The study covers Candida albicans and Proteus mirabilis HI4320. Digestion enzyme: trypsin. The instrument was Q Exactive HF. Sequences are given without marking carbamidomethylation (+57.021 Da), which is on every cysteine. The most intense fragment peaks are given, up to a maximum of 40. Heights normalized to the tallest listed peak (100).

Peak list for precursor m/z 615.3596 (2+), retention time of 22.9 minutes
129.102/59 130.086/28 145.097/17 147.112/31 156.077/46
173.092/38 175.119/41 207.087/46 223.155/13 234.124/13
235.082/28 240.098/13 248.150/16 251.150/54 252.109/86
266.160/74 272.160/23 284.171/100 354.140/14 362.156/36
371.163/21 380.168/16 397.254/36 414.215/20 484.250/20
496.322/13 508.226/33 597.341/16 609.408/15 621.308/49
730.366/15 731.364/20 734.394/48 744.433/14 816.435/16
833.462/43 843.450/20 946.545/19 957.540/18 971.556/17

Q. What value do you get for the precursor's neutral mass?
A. It comes to 1228.705 Da, via (m/z − 1.00728) × 2.

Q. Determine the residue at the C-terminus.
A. Lysine (K)

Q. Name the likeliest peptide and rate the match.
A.
* HNQQILVLHK (99%)

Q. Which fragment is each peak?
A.
ion	m/z
y1-18	129.102
y1-17	130.086
y1	147.112
internal-LH-28	223.155
b2-17	235.082
internal-LH	251.150
b2	252.109
y2-18	266.160
y2	284.171
b3-18	362.156
b3	380.168
y3	397.254
internal-NQQI	484.250
y4	496.322
b4	508.226
y5	609.408
b5	621.308
b6	734.394
b7-17	816.435
b7	833.462
b8	946.545

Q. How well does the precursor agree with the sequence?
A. With a calculated m/z of 615.3593, the error comes to +0.5 ppm.

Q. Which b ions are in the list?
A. b2, b3, b4, b5, b6, b7 and b8.